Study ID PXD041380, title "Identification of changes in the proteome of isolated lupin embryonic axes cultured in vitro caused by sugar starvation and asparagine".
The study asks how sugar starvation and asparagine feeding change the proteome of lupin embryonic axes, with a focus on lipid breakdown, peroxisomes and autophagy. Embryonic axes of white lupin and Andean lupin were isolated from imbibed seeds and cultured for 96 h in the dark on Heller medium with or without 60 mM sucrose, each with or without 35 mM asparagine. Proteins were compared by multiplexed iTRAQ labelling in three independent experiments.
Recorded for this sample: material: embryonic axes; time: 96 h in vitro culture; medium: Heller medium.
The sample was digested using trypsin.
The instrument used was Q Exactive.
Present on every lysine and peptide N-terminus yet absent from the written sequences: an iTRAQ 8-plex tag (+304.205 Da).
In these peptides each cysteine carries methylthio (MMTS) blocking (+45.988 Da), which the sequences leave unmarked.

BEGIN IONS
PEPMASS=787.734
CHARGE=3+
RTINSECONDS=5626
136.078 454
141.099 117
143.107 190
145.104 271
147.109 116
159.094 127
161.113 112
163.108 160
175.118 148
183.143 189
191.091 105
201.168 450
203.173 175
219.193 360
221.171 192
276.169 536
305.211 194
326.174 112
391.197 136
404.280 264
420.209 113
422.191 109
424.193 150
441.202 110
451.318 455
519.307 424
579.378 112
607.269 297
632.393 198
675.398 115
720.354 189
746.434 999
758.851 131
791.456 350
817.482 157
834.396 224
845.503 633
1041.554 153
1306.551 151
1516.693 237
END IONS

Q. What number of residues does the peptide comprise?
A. Number of residues: 18.

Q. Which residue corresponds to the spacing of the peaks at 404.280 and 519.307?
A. With a residue mass of 115.027, aspartate (D) matches the gap of 115.027.

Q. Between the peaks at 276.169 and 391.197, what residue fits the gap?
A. The interval measures 115.028 and matches aspartate (D), residue mass 115.027.

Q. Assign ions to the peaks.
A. y1 (175.118) | y2 (276.169) | intact tag (305.211) | PLD internal (326.174) | y3 (391.197) | b1 (404.280) | PLDD internal (441.202) | b2 (519.307) | y5 (607.269) | b3 (632.393) | y6 (720.354) | b4 (746.434) | y13++ (758.851) | y7 (834.396) | b5 (845.503) | y11 (1306.551) | y13 (1516.693)

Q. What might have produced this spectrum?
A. VDLNVPLDDNQNITDDTR 99%

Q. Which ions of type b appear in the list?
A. b1, b2, b3, b4 and b5.

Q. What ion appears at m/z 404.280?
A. That's b1 at m/z 404.280, in other words the first residue (V), charge 1+.

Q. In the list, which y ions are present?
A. y1, y2, y3, y5, y6, y7, y11 and y13.